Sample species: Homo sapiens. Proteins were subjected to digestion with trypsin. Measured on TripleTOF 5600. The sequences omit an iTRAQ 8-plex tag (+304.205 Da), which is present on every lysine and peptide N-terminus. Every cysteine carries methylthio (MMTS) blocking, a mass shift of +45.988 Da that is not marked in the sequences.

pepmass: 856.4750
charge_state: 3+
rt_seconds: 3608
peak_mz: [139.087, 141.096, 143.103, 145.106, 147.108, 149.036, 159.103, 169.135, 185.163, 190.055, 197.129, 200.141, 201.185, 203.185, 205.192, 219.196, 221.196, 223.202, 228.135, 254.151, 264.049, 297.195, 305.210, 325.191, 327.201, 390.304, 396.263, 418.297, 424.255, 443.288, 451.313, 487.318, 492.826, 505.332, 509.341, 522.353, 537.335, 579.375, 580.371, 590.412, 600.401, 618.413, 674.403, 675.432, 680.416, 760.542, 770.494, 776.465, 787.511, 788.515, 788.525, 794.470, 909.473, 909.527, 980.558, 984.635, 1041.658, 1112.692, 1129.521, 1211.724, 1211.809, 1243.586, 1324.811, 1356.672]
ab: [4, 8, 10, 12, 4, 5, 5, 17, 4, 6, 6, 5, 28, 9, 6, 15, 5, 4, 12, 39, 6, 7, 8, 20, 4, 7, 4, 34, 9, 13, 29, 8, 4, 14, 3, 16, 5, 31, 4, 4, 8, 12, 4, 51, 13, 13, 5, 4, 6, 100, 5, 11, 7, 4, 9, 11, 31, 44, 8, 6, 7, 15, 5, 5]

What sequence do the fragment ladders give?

With m/z 856.4750 and charge 3+, the precursor has a neutral mass of 2566.403 Da.

y ladder, read from the C-terminal end, beginning with water plus a proton (19.018):
y1 451.313: +432.295 = K(+304.21)
y2 522.353: +71.040 = A
y3 579.375: +57.022 = G
y4 680.416: +101.041 = T
y5 794.470: +114.054 = N
y(n) 1129.521: +335.051 = an unresolved gap
Going from the last y ion to the whole peptide (MH+): 1437.89 = an unresolved gap

For the b series, read from the N-terminus and start from a proton (1.007):
b1 418.297: +417.290 = L/I with the terminal +304.21
b2 505.332: +87.035 = S
b3 618.413: +113.081 = L/I
b4 675.432: +57.019 = G
b5 788.515: +113.083 = L/I
b7 984.635: +196.120 = perhaps P + V (order unknown)
b8 1041.658: +57.023 = G
b9 1112.692: +71.034 = A

Joining the ladders at b 1112.692 and y 1129.521: 326.20 = an unresolved gap

What the steps support is LSLGL<196.120>GA<326.20><335.051>NTGAK; they leave the rest open. Any L could be I.

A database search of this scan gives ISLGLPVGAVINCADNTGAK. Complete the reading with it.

The gap of 196.120 is PV, calculated 196.121.
The gap of 326.20 is VIN, calculated 326.195.
The gap of 335.051 is C(mmts)AD, calculated 335.061.
The whole peptide comes to 2566.407 Da, against 2566.403 measured.

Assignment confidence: very strong
Interpreted peaks:
169.135	internal-PV-CO
197.129	internal-PV
200.141	internal-IN-CO
228.135	internal-IN
254.151	internal-PVG
264.049	internal-NC
305.210	intact tag
327.201	internal-VIN
390.304	a1
418.297	b1
424.255	internal-PVGAV
451.313	y1
487.318	b2-H2O
505.332	b2
522.353	y2
537.335	internal-PVGAVI
579.375	y3
590.412	a3
600.401	b3-H2O
618.413	b3
675.432	b4
680.416	y4
770.494	b5-H2O
776.465	y5-H2O
788.515	b5
794.470	y5
984.635	b7
1041.658	b8
1112.692	b9
1129.521	y8
1243.586	y9
1356.672	y10